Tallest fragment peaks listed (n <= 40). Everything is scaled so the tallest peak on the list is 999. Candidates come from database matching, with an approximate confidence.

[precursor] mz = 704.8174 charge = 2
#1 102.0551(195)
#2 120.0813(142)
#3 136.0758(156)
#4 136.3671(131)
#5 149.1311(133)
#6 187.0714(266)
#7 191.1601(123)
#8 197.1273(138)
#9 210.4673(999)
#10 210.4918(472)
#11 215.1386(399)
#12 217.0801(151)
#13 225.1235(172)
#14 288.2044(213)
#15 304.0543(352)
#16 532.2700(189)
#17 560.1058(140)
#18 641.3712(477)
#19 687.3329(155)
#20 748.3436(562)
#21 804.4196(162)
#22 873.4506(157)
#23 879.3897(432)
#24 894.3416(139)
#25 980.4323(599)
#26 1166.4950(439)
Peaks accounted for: y2 +LR (288.2044) | y4 +DE (532.2700) | y6 +SE (748.3436) | y7 +M (879.3897) | y8 +T (980.4323) | y10 +GE (1166.4950) | b2-H2O (225.1235) | a1 (102.0551) | a2 (215.1386) | internal GE (187.0714) | internal SE (217.0801)
Sequence: ELGETMSEDELR
Chance of being right: 99%
Competing matches: none
PTMs: none | Calculated monoisotopic mass: 1407.6188 Da | Precursor mass error: +1.0 ppm | Share of listed intensity explained: 48% | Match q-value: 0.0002 | Protein match: Centrin-2 (CEN2, A0A125YZN2) | Position in protein: 130-141 | Neutral mass: 1407.620 Da

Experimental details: Organism: Toxoplasma gondii. The study characterizes a predicted protein phosphatase 2A complex (PP2A-2) and Daughter Cell Scaffold proteins needed for cytokinetic abscission in Toxoplasma gondii tachyzoites. Co-immunoprecipitation of epitope-tagged PP2A-A2 (myc) and PP2A-C2 (Ty) from conditional knockdown strains, with the parental DiCre strain as control, was analysed by mass spectrometry to find interacting partners, in one biological replicate; the soluble input fraction was also analysed. Parasite lysates immunoprecipitated with anti-Ty or anti-myc on protein A beads; iST kit (IP) or urea/trypsin in-solution digestion (input); nanoLC C18 90 min gradient, Q Exactive HF, data-dependent HCD. Digestion enzyme: trypsin. Acquisition was done on Q Exactive HF.